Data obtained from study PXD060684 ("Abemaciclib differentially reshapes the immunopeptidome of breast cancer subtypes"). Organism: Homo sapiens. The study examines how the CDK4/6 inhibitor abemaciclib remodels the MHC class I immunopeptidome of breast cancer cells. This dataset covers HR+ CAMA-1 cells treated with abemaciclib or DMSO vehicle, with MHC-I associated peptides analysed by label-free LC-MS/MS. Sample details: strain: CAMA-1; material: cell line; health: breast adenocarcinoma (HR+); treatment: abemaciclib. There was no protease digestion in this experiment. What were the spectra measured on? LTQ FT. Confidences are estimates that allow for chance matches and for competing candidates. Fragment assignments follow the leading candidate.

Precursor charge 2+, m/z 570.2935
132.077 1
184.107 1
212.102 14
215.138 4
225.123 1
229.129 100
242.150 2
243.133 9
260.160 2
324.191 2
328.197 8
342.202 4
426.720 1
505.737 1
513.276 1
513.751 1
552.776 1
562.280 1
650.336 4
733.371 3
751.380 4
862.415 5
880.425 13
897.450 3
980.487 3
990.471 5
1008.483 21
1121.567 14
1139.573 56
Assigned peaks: y2 +QL 260.160, b5 513.276, b6 +H 650.336, b7 +T 751.380, b8 +E 880.425, b9 +Q 1008.483, y2-H2O 242.150, y2-NH3 243.133, b7-H2O 733.371, b8-H2O 862.415, b9-H2O 990.471, a9 980.487, parent 1139.573
Potential peptides:
  REVAGHTEQL | very strong
Modified residues: none
Theoretical neutral mass: 1138.5731 Da
Backbone bonds with an ion: 5 of 9
From protein: Keratin, type I cytoskeletal 19 (KRT19, P08727)
Neutral mass: 1138.572 Da
Residues the ladder does not order: R1-G5